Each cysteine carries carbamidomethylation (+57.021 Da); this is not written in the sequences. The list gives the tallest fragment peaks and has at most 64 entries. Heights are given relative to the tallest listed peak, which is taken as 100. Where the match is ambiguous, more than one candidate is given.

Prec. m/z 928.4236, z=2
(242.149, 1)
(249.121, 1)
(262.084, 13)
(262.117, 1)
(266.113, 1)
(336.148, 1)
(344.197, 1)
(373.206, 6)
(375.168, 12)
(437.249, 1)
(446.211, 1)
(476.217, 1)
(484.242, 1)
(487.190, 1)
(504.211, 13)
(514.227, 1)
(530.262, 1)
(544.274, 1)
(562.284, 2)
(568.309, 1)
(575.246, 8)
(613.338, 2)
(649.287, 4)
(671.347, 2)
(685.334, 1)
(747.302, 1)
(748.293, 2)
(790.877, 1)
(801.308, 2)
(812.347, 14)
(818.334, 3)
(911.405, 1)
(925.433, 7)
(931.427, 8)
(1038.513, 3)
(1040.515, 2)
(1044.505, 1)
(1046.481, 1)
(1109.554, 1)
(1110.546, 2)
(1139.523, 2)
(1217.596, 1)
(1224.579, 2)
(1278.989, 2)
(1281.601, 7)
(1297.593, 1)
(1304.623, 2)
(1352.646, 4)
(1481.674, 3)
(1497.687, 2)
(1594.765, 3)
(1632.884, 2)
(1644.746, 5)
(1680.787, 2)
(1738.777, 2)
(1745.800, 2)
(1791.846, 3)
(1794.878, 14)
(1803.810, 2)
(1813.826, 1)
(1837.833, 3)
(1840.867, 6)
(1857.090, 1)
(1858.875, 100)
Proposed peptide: NM[Oxidation]IEAGDALIYM[Oxidation]EPEK (near certain, 99%)
Chemical formula: C79H126N18O29S2
Monoisotopic mass: 1854.8380 Da
Mass error: -2.9 ppm
Backbone bonds with an ion: 11 of 15
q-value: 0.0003
Source protein: Leucine--tRNA ligase, cytoplasmic (Lars1, Q6ZPT2)
Position in protein: 531-546
Organism: Mus musculus
Measured neutral mass: 1854.833 Da
Residues the ladder does not order: N1-M2, M12-E13, P14-K16
What each peak is: 262.084 (b_2), 373.206 (y_3), 375.168 (b_3), 476.217 (a_4), 484.242 (y_4-H2O), 487.190 (b_4-NH3), 504.211 (b_4), 575.246 (b_5), 649.287 (y_5), 747.302 (b_7), 801.308 (b_8-NH3), 812.347 (y_6), 818.334 (b_8), 925.433 (y_7), 931.427 (b_9), 1038.513 (y_8), 1044.505 (b_10), 1109.554 (y_9), 1217.596 (y_11-CH4SO), 1224.579 (y_10), 1281.601 (y_11), 1352.646 (y_12), 1481.674 (y_13), 1594.765 (y_14)

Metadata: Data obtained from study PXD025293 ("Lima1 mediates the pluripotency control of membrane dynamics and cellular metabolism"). The biological material was derived from Mus musculus. Recorded for this sample: treatment: proximity-dependent biotinylation of Lima1 interactors; extract: anti-biotin antibody enrichment of biotinylated peptides. Enzymatic digestion was performed using trypsin. The instrument used was timsTOF Pro. Fragment m/z values are singly charged equivalents where a charge could be assigned, and as recorded otherwise.